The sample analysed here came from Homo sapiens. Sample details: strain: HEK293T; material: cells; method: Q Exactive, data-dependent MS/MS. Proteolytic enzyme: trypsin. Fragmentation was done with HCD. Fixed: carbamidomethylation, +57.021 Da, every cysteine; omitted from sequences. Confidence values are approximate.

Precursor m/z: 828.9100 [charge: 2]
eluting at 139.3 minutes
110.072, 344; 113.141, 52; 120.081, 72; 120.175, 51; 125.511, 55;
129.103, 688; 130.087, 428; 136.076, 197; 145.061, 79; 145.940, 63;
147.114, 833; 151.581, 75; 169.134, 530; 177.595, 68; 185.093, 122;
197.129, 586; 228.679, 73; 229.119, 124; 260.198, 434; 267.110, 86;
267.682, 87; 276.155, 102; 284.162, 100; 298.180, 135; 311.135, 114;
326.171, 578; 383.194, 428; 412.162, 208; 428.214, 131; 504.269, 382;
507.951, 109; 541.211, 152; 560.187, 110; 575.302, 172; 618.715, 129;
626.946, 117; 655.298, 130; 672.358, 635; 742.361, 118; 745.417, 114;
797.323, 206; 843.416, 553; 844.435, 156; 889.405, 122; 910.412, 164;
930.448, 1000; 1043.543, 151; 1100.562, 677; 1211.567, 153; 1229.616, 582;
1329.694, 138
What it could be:
1) [Carbamyl]-TSPVEGLSGNPADLEK 99%
Molecular formula: C69H113N19O28
Theoretical neutral mass: 1655.8002 Da
Error: +3.1 ppm
Matched intensity: 70%
Cleavages seen: 11 of 15
Observed mass: 1655.805 Da
Residues whose order the peaks leave open: S2-V4, G9-N10, D13-L14
Labelled peaks: y1-H2O 129.103, y1-NH3 130.087, b1 145.061, y1 147.114, internal-PV-CO 169.134, internal-SP 185.093, internal-PV 197.129, internal-VE 229.119, y2 276.155, internal-SPV 284.162, b3-H2O 311.135, internal-PVE 326.171, internal-PVEG 383.194, b4 428.214, y4 504.269, y5 575.302, y6 672.358, y8 843.416, y9 930.448, y10 1043.543, y11 1100.562, y12 1229.616